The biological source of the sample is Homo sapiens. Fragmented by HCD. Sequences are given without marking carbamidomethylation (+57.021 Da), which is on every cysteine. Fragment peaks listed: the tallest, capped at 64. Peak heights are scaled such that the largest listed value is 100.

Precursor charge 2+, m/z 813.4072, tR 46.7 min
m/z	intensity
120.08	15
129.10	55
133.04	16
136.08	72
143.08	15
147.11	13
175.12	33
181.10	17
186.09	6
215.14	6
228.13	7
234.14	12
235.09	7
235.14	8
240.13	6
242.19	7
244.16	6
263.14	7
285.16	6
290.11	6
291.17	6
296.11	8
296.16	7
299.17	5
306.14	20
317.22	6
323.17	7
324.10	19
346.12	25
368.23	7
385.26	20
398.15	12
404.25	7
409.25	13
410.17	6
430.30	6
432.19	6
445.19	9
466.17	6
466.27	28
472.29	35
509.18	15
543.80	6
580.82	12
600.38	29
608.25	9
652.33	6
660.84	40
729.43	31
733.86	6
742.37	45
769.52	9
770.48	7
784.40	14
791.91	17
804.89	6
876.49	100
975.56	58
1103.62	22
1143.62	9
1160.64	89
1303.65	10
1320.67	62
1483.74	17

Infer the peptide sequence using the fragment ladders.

The neutral mass is 1624.800 Da for the 2+ precursor at m/z 813.4072.

y fragments, read from the C-terminus, starting with one water and one proton (19.018):
y1 175.12: +156.10 = R
y3 385.26: +210.14 = maybe L/I + P; order not shown
y4 472.29: +87.03 = S
y5 600.38: +128.09 = K
y6 729.43: +129.05 = E
y7 876.49: +147.06 = F
y8 975.56: +99.07 = V
y9 1103.62: +128.06 = Q
y10 1160.64: +57.02 = G
y11 1320.67: +160.03 = C(+57.02)
y12 1483.74: +163.07 = Y
Step from the final y ion to the whole peptide (MH+): 142.07 = a gap consistent with A + A

The b series goes from the N-terminus, and its starting value is a proton (1.007):
b(n) 143.08: +142.07 = a gap consistent with A + A
b(n) 306.14: +163.06 = Y
b(n) 466.17: +160.03 = C(+57.02)

Together the steps give <gap 142.07>YCGQVFEKS<gap 210.14>R, with each open stretch written as its mass.

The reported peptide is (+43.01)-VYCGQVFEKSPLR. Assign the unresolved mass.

Gap 142.07 -> (+43.01)-V (142.074)
Gap 210.14 -> PL (210.137)
The whole peptide comes to 1624.803 Da, against 1624.800 measured.

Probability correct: 0.99
Peak labels: y1 175.12, y3 385.26, y4 472.29, y5 600.38, y6 729.43, y7 876.49, y8 975.56, y9 1103.62, y10 1160.64, y10²⁺ 580.82, y11 1320.67, y11²⁺ 660.84, y12 1483.74, y12²⁺ 742.37, b1 143.08, b2 306.14, b3 466.17, y3-NH3 368.23, y9-NH3²⁺ 543.80, y10-NH3 1143.62, y11-NH3 1303.65, y11-NH3²⁺ 652.33, y12-NH3²⁺ 733.86, p-NH3²⁺ 804.89, int(GQ) 186.09, int(QV) 228.13, int(GQV) 285.16, int(YC-CO) 296.11, int(YC) 324.10, int(CGQ) 346.12, int(CGQV) 445.19, int(YCGQ) 509.18, imm F 120.08, imm C(cam) 133.04, imm Y 136.08